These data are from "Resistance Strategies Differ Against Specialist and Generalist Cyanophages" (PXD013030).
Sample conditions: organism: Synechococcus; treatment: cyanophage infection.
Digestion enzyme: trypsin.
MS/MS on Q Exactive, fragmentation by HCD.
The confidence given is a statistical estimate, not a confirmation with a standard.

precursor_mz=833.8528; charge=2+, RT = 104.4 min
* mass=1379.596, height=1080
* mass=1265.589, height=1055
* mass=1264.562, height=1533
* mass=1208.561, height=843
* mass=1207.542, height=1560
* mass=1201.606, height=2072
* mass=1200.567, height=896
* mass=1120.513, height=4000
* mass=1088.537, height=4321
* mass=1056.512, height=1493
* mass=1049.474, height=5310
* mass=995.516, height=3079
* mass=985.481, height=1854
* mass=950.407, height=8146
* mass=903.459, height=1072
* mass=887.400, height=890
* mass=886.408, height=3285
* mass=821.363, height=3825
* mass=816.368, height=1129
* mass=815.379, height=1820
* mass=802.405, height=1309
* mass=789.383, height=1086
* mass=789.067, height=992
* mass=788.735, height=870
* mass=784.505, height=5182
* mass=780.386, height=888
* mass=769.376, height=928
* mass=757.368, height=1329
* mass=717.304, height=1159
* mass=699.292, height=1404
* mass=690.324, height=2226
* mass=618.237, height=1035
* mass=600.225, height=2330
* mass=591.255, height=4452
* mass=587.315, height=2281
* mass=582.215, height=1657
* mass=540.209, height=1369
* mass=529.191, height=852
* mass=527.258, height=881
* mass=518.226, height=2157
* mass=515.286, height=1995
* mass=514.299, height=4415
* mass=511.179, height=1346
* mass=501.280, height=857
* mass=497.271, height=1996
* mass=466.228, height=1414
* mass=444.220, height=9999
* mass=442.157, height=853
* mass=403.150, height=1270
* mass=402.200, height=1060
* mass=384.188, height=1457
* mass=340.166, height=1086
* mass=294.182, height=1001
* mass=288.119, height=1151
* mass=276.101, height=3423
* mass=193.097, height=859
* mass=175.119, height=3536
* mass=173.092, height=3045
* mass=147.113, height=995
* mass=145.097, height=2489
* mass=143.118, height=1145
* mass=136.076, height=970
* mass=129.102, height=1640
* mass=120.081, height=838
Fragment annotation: 175.119: y1 +R, 444.220: y4 +PGD, 591.255: y5 +M[+15.9949], 690.324: y6 +V, 821.363: y7 +M, 950.407: y8 +E, 1049.474: y9 +V, 1120.513: y10 +A, 1207.542: y11 +S, 1264.562: y12 +G, 1379.596: y13 +D, 173.092: b2 +TA, 288.119: b3 +D, 618.237: b7, 717.304: b8 +V, 527.258: y5-CH4SO, 757.368: y7-CH4SO, 886.408: y8-CH4SO, 985.481: y9-CH4SO, 1056.512: y10-CH4SO, 1200.567: y12-CH4SO, 442.157: b5-H2O, 529.191: b6-H2O, 600.225: b7-H2O, 699.292: b8-H2O, 145.097: a2
Rank 1: TADDGSAVEMVM[+15.9949]PGDR, 99%
Formula: C65H107N19O28S2; Monoisotopic mass: 1665.6974 Da; Precursor error: -3.8 ppm; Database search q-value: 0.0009; Peptide ends: one end was not made by the enzyme; Residues whose order the peaks leave open: T1-A2, P13-D15